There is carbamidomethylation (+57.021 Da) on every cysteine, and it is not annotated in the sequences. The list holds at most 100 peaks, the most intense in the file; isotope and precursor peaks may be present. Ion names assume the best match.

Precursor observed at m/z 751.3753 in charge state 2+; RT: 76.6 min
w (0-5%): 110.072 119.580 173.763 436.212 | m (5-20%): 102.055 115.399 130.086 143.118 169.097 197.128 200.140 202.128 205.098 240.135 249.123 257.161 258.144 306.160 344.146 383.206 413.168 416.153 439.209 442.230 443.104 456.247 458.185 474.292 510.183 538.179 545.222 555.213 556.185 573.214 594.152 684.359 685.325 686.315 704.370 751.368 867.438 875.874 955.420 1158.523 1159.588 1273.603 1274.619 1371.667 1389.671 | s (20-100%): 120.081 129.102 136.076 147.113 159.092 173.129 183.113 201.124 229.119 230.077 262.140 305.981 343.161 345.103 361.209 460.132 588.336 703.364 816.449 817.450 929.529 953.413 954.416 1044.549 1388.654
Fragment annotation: 147.113 = y1, 262.140 = y2, 361.209 = y3, 474.292 = y4, 588.336 = y5, 703.364 = y6, 816.449 = y7, 929.529 = y8, 1044.549 = y9, 1159.588 = y10, 1388.654 = y12, 229.119 = b2, 343.161 = b3, 458.185 = b4, 573.214 = b5, 129.102 = y1-H2O, 130.086 = y1-NH3, 686.315 = y12-NH3^2+, 555.213 = b5-H2O, 556.185 = b5-NH3, 201.124 = a2, 545.222 = a5, 751.368 = precursor^2+, 230.077 = int. DN, 344.146 = int. DDI, 345.103 = int. DND, 442.230 = int. DNLV, 456.247 = int. IIDN, 460.132 = int. DNDD, 202.128 = a2 isotope, 704.370 = y6 isotope, 817.450 = y7 isotope
Best hit: IDNDDIIDNLVDK [0.99]
PTMs: none | Chemical formula: C63H104N16O26 | Matched intensity: 56% | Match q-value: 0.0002 | Species: Clostridioides difficile | Neutral mass: 1500.736 Da

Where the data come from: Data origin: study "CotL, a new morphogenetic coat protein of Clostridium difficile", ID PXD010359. The sample was taken from Clostridioides difficile 630. Recorded for this sample: strain: 630; material: spores; extract: total spore proteins, urea 8 M. Protease: trypsin. Acquisition details: instrument Q Exactive HF, fragmentation HCD.